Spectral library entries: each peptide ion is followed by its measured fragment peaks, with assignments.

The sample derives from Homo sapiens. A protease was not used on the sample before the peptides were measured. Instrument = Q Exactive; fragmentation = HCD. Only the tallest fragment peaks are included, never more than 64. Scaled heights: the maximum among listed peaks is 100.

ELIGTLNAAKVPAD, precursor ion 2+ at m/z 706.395
159.091   3
169.097   31 "internal PA"
186.087   2 "internal NA"
187.144   2
197.128   7 "internal VP"
200.139   4 "internal AK"
205.082   4 "y2"
215.139   42 "a2"
225.123   8 "b2-H2O"
228.134   2 "internal LN"
243.134   50 "b2"
254.150   7 "internal IGT-H2O"
257.124   3 "internal NAA"
272.160   5 "internal IGT"
302.134   100 "y3"
310.212   3
338.207   6 "b3-H2O"
356.217   6 "b3"
370.244   8 "internal AAKV"
383.191   3 "y4-H2O"
385.218   6 "internal NAAK"
395.228   3 "b4-H2O"
401.202   12 "y4"
413.240   3 "b4"
457.241   3
466.277   3
478.265   7
484.287   23
496.275   11 "b5-H2O"
498.302   3
510.265   3
514.286   5 "b5"
528.277   4
529.298   9 "y5"
576.324   4 "y12-H2O^2"
585.329   3 "y12^2"
591.353   3
597.371   14
600.334   11 "y6"
609.360   4 "b6-H2O"
656.371   5
671.371   7 "y7"
698.420   8
737.430   6
738.422   3
755.440   32
769.457   3
785.413   16 "y8"
794.440   8 "b8-H2O"
812.449   5 "b8"
850.514   5
865.479   4 "b9-H2O"
868.523   13
883.486   5 "b9"
898.496   8 "y9"
923.529   3
999.544   4 "y10"
1011.580   5 "b10"
1056.566   17 "y11"
1074.625   3
1082.656   3 "a11"
1092.639   18 "b11-H2O"
1110.650   39 "b11"
1169.646   6 "y12"
How sure: 99%

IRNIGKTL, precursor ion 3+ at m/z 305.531
110.071   7
112.086   6 "imm R-NH3"
119.049   4
129.102   65
132.102   14 "y1"
136.075   61
151.086   3
157.120   5
169.097   5
175.118   4
185.103   4
185.128   4
186.124   67
187.143   6
192.621   7 "b3^2"
200.138   5
215.138   12 "y2-H2O"
225.134   8
226.652   17
233.149   38 "y2"
235.166   37
246.110   49
249.159   7
253.166   37 "b2-NH3"
269.160   5 "b5-NH3^2"
270.192   26 "b2"
271.150   5
271.169   6
287.172   15 "internal GKT"
288.158   5
299.146   20
299.838   4
311.182   11
319.696   43
321.704   5
325.703   4
326.698   8
335.703   11
339.214   13
341.185   5
350.190   4
356.240   40 "a3"
361.243   7 "y3"
367.209   18 "b3-NH3"
369.877   9
372.258   4
376.238   50
378.247   8
383.731   6 "b7-NH3^2"
384.235   100 "b3"
392.243   7 "b7^2"
392.738   8 "y7-NH3^2"
400.255   12 "y4-H2O"
400.687   5
401.251   31 "y7^2"
406.735   17
418.266   51 "y4"
428.249   4
441.254   6 "internal RNIG"
484.295   4
552.322   5
554.337   6 "b5"
569.351   20
580.320   8
How sure: 99%

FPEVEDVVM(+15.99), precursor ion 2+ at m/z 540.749
120.080   15 "imm F"
129.102   11
132.102   3
136.075   5
149.026   9
166.053   100 "y1"
166.086   2
171.149   1
183.149   2
197.128   2
199.108   1 "internal PE-CO"
201.123   6 "y2-CH4SO"
211.144   3
215.103   1 "internal DV"
217.133   4 "a2"
223.107   3
227.102   10 "internal PE"
245.076   2 "internal ED"
245.128   4 "b2"
251.102   4
265.121   17 "y2"
296.197   2
298.176   2
310.212   3
314.170   1 "internal DVV"
326.171   9 "internal PEV"
344.145   3 "internal VED"
364.187   2 "y3"
374.170   7 "b3"
409.280   2
415.218   2 "y4-CH4SO"
427.290   3
435.216   7
443.213   2 "internal VEDV"
445.244   3 "a4"
455.213   9 "internal PEVE"
456.256   3
473.239   4 "b4"
491.213   1
508.751   2 "prec-CH4SO^2"
524.235   3
527.284   2
552.229   4
570.239   14 "internal PEVED"
572.256   1
590.283   1
602.283   3 "b5"
603.328   3
641.313   3
643.330   2 "y6-CH4SO"
651.296   1
669.307   8 "internal PEVEDV"
671.306   1
699.294   2 "b6-H2O"
716.409   3
717.307   19 "b6"
768.378   2
771.357   4
788.379   8 "a7"
798.370   2 "b7-H2O"
816.376   11 "b7"
829.493   2
870.426   1
915.446   2 "b8"
How sure: 99%

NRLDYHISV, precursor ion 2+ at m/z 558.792
118.086   2 "y1"
120.081   9
129.102   5
132.102   2
133.086   2
136.075   5 "imm Y"
138.055   2
159.112   1
173.128   2 "internal IS-CO"
175.119   1
182.081   2
187.108   1 "y2-H2O"
201.123   8 "internal IS"
205.118   11 "y2"
213.160   1
219.134   2
251.150   1 "internal HI"
254.124   1 "b2-NH3"
271.151   1 "b2"
301.130   5 "internal YH"
318.202   2 "y3"
378.201   1
386.198   54
391.681   1 "b6-NH3^2"
400.195   100 "b6^2"
412.640   2
414.213   3 "internal YHI"
424.267   1
436.276   2
442.740   7
444.255   2
455.261   1 "y4"
456.737   21 "b7^2"
460.270   2
464.669   1
467.308   10
468.280   2
488.264   5
491.248   11 "b8-H2O^2"
493.794   2
495.303   14
496.172   1
496.671   2
499.261   21 "b4"
500.253   24 "b8^2"
500.798   20
501.247   1 "internal YHIS"
501.767   9 "y8^2"
509.259   6
515.292   3
531.306   34
540.785   1
541.302   4
549.308   3
549.791   7 "prec-H2O^2"
618.324   3 "y5"
662.325   50 "b5"
755.392   1
766.421   1
771.389   5 "a6"
782.354   2 "b6-NH3"
799.383   55 "b6"
884.472   2 "a7"
912.466   4 "b7"
How sure: 99%